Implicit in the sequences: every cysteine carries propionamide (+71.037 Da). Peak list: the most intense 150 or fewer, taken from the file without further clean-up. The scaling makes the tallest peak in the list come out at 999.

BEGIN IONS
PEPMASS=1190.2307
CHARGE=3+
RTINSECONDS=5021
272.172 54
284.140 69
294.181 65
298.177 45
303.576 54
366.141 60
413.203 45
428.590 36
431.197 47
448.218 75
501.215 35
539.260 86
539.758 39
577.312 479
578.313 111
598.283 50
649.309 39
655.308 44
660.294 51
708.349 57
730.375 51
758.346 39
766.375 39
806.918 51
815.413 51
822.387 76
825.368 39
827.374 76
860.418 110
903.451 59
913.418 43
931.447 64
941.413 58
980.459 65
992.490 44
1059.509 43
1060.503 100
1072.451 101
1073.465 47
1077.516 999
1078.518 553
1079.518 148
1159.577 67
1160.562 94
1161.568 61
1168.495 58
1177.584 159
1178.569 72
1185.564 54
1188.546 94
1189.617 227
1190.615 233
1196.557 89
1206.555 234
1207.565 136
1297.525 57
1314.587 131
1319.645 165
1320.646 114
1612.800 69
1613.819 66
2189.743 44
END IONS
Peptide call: IGYNPDTVAFVPISGWNGDDMLEPSANMPWFK
Reliability: 0.45
Identified fragments: 284.140 = internal PW, 294.181 = y2, 298.177 = internal PIS, 413.203 = internal PDTV, 431.197 = b4-NH3, 448.218 = b4, 539.260 = y9 2+, 539.758 = y9 2+ isotope, 577.312 = y4, 578.313 = y4 isotope, 660.294 = b6, 708.349 = y5, 822.387 = y6, 860.418 = b8, 903.451 = a9, 931.447 = b9, 980.459 = y8, 1059.509 = y9-H2O, 1060.503 = b10-H2O, 1077.516 = y9, 1078.518 = y9 isotope, 1079.518 = y9 2nd isotope, 1159.577 = b11-H2O, 1160.562 = b11-NH3, 1161.568 = b11-NH3 isotope, 1177.584 = b11, 1188.546 = y10-H2O, 1196.557 = y21 2+, 1206.555 = y10, 1207.565 = y10 isotope, 1319.645 = y11, 1320.646 = y11 isotope

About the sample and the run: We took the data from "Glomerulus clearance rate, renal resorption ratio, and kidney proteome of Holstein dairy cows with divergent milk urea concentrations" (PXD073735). Source organism: Bos taurus. Experimental condition: strain: German Holstein; material: kidney cortex and medulla; medium: total mixed ration, 15% crude protein. Digestion enzyme: trypsin. The mass spectrometer used for acquisition was Q Exactive HF.